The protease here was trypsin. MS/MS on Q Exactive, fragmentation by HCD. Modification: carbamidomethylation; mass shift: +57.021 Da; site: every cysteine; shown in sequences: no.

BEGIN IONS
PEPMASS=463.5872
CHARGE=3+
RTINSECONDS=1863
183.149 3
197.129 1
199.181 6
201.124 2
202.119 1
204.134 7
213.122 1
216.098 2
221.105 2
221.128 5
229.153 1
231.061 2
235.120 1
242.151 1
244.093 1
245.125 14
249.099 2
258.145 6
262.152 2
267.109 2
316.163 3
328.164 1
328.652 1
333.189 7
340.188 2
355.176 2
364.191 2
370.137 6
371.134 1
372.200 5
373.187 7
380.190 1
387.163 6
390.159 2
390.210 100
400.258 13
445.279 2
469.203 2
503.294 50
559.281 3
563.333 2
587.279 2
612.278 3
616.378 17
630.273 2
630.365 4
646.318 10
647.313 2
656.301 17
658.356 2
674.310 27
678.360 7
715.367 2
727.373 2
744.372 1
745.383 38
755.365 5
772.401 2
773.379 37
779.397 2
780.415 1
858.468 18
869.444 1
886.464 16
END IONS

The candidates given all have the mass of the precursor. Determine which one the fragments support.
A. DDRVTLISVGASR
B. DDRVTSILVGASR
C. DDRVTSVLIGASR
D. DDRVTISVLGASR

C.

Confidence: 99%
Peak labels: 390.21: y4 | 503.29: y5 | 745.38: a7 | 773.38: b7 | 674.31: b6 | 858.47: a8 | 616.38: y6 | 656.30: b6-H2O | 886.46: b8 | 245.13: y2-NH3 | 646.32: a6 | 373.19: y4-NH3 | 333.19: y3 | 387.16: b3 | 370.14: b3-NH3 | 755.37: b7-H2O | 372.20: y4-H2O | 316.16: y3-NH3 | 559.28: a5 | 469.20: b4-NH3 | 587.28: b5 | 216.10: internal GAS | 262.15: y2 | 201.12: internal VT | 231.06: b2 | 242.15: internal IGA | 869.44: b8-NH3 | 328.65: b6-H2O^2